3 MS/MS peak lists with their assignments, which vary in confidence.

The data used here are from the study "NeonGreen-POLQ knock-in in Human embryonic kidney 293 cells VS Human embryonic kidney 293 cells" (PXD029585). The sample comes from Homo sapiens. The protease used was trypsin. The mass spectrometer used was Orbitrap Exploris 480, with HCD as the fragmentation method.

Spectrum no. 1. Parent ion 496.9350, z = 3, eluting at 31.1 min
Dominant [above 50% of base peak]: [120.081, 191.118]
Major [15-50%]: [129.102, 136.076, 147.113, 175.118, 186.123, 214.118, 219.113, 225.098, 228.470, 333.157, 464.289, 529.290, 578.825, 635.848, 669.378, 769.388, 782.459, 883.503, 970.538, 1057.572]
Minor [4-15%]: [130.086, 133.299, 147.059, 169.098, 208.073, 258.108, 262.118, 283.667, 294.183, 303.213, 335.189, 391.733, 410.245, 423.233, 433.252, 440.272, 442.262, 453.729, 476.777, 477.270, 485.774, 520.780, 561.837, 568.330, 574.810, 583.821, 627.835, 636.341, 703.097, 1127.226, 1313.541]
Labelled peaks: y1 (175.118), y2 (303.213), y3 (440.272), y4 (568.330), y5 (669.378), y5²⁺ (335.189), y6 (782.459), y6²⁺ (391.733), y7 (883.503), y7²⁺ (442.262), y8 (970.538), y8²⁺ (485.774), y9 (1057.572), y9²⁺ (529.290), y10²⁺ (578.825), y11²⁺ (635.848), b2 (219.113), b3 (333.157), y7-H2O²⁺ (433.252), y9-NH3²⁺ (520.780), a2 (191.118), int(NV-CO) (186.123), int(NV) (214.118), int(FN) (262.118), imm(F) (120.081)
Peptide: AFNVSSTLTQHKR
Probability correct: 99%
Mods: none; Calculated mass: 1487.7845 Da; Explained intensity: 66%; Taxon: Homo sapiens

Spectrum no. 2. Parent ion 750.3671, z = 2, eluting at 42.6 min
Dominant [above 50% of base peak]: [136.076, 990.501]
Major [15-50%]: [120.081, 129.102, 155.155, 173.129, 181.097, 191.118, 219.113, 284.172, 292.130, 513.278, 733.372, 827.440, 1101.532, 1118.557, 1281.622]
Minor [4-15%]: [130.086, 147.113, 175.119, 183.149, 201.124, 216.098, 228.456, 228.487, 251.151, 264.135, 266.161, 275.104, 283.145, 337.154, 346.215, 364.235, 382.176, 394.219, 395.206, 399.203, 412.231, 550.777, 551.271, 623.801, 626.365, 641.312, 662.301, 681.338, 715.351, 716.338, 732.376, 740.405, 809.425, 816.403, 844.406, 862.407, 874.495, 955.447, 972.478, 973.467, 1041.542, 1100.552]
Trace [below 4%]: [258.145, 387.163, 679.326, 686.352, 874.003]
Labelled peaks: y1 (147.113), y2 (284.172), y3 (412.231), y4 (513.278), y5 (626.365), y6 (740.405), y7 (827.440), y8 (990.501), y9 (1118.557), y10 (1281.622), y10²⁺ (641.312), b2 (219.113), b3 (382.176), y1-H2O (129.102), y1-NH3 (130.086), y2-H2O (266.161), y3-H2O (394.219), y3-NH3 (395.206), y7-H2O (809.425), y8-NH3 (973.467), y9-H2O (1100.552), y9-NH3 (1101.532), y9-H2O²⁺ (550.777), y9-NH3²⁺ (551.271), a2 (191.118), int(YQ-CO) (264.135), int(YQ) (292.130), imm(F) (120.081), imm(Y) (136.076)
Peptide: AFYQYSNLTQHK
Probability correct: 99%
Mods: none; Calculated mass: 1498.7205 Da; Explained intensity: 70%; Taxon: Homo sapiens

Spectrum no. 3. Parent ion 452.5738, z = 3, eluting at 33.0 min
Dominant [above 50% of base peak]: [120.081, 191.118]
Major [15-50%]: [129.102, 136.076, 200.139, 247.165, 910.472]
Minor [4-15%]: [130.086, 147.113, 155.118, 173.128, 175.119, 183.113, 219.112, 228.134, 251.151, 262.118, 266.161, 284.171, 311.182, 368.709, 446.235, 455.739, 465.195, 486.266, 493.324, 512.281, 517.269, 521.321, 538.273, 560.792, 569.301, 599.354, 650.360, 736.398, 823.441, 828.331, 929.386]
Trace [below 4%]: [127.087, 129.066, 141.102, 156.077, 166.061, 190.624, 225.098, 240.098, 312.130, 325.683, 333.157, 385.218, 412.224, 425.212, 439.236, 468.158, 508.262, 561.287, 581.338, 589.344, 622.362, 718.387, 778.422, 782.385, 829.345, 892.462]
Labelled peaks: y1 (147.113), y2 (284.171), y3 (385.218), y4 (486.266), y5 (599.354), y6 (736.398), y6²⁺ (368.709), y7 (823.441), y7²⁺ (412.224), y8 (910.472), y8²⁺ (455.739), y9²⁺ (512.281), y10²⁺ (569.301), b2 (219.112), b3 (333.157), b4 (446.235), y1-H2O (129.102), y1-NH3 (130.086), y2-H2O (266.161), y5-H2O (581.338), y6-H2O (718.387), y8-H2O (892.462), y10-NH3²⁺ (560.792), a2 (191.118), int(NI-CO) (200.139), int(SH) (225.098), int(NI) (228.134), int(HL) (251.151), int(FN) (262.118), int(SSH) (312.130), int(ISSH) (425.212), imm(F) (120.081)
Peptide: AFNISSHLTTHK
Probability correct: 50%
Other possibilities: AFNLSSHLTTHK [50%]